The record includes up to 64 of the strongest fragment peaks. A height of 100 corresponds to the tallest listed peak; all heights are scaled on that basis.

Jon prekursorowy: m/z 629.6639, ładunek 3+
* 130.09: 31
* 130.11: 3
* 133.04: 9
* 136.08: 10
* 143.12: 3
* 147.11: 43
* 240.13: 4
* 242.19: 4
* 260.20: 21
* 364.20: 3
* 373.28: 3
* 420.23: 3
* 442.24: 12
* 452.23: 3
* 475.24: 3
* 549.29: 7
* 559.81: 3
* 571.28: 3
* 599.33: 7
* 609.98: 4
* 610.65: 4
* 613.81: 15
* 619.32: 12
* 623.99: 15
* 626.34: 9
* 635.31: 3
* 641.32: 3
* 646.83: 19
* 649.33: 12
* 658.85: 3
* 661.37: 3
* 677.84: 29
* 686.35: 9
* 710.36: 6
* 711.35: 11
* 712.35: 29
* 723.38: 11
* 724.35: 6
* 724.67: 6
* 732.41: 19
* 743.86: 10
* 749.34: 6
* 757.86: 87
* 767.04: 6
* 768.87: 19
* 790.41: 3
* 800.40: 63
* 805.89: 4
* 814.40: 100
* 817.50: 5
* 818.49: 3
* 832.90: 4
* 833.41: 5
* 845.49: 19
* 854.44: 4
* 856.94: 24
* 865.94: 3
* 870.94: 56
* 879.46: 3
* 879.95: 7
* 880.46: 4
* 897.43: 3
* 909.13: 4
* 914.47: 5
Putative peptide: RGVEERIQEEAGC(+57.02)LIK (prob. 0.99)
Molecular formula: C78H135N25O27S
Precursor error: +1.0 ppm
Matched intensity: 60%
Cleavages seen: 11 of 15
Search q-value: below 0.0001
Taxon: Mus musculus
Neutral mass: 1885.970 Da
Interpreted peaks: 147.11 [y1]; 260.20 [y2]; 373.28 [y3]; 661.37 [y6]; 790.41 [y7]; 658.85 [y11^2+]; 723.38 [y12^2+]; 865.94 [y15^2+]; 442.24 [b4]; 571.28 [b5]; 364.20 [b6^2+]; 549.29 [b9^2+]; 613.81 [b10^2+]; 649.33 [b11^2+]; 677.84 [b12^2+]; 757.86 [b13^2+]; 814.40 [b14^2+]; 870.94 [b15^2+]; 130.09 [y1-NH3]; 242.19 [y2-H2O]; 856.94 [y15-H2O^2+]; 710.36 [b6-NH3]; 749.34 [b13-NH3^2+]; 805.89 [b14-NH3^2+]; 623.99 [parent-NH3^3+]; 133.04 [Imm-C(cam)]

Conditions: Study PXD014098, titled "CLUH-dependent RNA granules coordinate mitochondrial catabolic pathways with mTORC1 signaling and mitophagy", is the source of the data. The sample derives from Mus musculus. Sample conditions: material: primary hepatocytes; genotype: liver-specific Cluh knockout. The protein sample was treated with trypsin for digestion. The peptide ions were fragmented by HCD; the mass spectrometer was Q Exactive.